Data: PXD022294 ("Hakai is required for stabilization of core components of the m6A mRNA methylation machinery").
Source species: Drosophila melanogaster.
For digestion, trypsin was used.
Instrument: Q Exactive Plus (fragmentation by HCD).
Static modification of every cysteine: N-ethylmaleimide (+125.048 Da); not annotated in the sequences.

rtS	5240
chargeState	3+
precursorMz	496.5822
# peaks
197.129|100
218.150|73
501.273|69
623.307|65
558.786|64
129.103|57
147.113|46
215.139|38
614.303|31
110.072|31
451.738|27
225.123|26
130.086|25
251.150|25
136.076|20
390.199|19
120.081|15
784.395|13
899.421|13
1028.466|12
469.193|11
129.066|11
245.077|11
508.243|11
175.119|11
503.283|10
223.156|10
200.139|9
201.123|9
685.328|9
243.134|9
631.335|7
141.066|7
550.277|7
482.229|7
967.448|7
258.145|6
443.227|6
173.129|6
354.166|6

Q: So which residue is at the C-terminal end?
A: Lysine [K].

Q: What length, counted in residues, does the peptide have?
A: 13 residues.

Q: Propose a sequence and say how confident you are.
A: ELEDVRDQLGDAK (firm, 99%)

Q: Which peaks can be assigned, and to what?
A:
m/z 129.103: y1-H2O
m/z 130.086: y1-NH3
m/z 147.113: y1
m/z 200.139: y2-H2O
m/z 201.123: y2-NH3
m/z 215.139: a2
m/z 218.150: y2
m/z 225.123: b2-H2O
m/z 243.134: b2
m/z 245.077: int. ED
m/z 354.166: b3-H2O
m/z 390.199: y4
m/z 443.227: y8-NH3++
m/z 451.738: y8++
m/z 469.193: b4-H2O
m/z 501.273: y9++
m/z 503.283: y5
m/z 550.277: y10-NH3++
m/z 558.786: y10++
m/z 623.307: y11++
m/z 967.448: b8-H2O